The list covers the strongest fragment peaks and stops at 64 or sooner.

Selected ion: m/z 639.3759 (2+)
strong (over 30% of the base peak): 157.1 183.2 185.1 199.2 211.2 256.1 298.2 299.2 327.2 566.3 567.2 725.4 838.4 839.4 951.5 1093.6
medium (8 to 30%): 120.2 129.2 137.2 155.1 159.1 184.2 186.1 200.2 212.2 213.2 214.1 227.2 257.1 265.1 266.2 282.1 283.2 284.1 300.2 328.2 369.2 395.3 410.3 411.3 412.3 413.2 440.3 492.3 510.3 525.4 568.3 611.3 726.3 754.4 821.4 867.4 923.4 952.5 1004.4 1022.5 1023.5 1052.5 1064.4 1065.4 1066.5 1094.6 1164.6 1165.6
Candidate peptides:
- IAAAILNTPDLR(+10.01) [99%]
Calculated monoisotopic mass: 1276.7379 Da
Precursor mass error: -0.5 ppm
Explained intensity: 51%
Source protein: Aspartate aminotransferase, mitochondrial (GOT2, P00505)
Taxon: Homo sapiens
Measured neutral mass: 1276.737 Da
Order not fixed by the main ion series: L11-R12
Assignments: 298.2 y2, 413.2 y3, 510.3 y4, 611.3 y5, 725.4 y6, 838.4 y7, 951.5 y8, 1022.5 y9, 1093.6 y10, 1164.6 y11, 256.1 b3, 327.2 b4, 440.3 b5, 395.3 y3-H2O, 492.3 y4-H2O, 821.4 y7-NH3, 157.1 a2, 412.3 a5, 525.4 a6, 185.1 y1 or b2, 726.3 y6+i, 839.4 y7+i, 952.5 y8+i, 1023.5 y9+i, 1094.6 y10+i

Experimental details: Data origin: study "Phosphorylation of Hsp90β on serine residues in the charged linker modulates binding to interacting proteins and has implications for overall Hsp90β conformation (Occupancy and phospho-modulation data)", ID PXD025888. Organism(s): Homo sapiens. Note that the instrument was Orbitrap Fusion. The fragment scans are low resolution (about ±0.5 m/z).